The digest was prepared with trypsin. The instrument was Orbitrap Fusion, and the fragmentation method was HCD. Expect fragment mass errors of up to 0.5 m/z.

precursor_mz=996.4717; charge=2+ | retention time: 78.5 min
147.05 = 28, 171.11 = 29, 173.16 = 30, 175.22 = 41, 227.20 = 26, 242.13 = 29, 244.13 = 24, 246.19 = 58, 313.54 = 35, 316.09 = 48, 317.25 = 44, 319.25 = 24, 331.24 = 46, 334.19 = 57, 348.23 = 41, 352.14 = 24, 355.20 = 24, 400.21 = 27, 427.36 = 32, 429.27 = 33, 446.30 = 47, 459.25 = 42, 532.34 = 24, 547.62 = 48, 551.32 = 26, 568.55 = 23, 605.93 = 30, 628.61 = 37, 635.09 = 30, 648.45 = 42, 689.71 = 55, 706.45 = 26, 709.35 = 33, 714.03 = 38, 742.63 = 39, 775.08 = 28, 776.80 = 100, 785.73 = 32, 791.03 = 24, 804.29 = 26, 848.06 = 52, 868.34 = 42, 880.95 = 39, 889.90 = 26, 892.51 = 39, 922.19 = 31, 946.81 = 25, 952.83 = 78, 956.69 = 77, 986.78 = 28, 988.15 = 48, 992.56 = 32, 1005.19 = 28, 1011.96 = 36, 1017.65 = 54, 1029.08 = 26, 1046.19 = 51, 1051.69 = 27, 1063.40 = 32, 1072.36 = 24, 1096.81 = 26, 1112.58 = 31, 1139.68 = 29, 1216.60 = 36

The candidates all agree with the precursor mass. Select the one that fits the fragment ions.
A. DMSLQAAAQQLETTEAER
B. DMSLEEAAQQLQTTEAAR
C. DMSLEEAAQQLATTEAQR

The answer is DMSLEEAAQQLQTTEAAR, option B. Matches (b and y ions) = 4 for A, 12 for B and 7 for C.

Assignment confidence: 0.99
Peak annotations:
246.19: y2
334.19: b3
1017.65: y9
446.30: y4
648.45: y6
175.22: y1
1216.60: y11 or b11
429.27: b4-H2O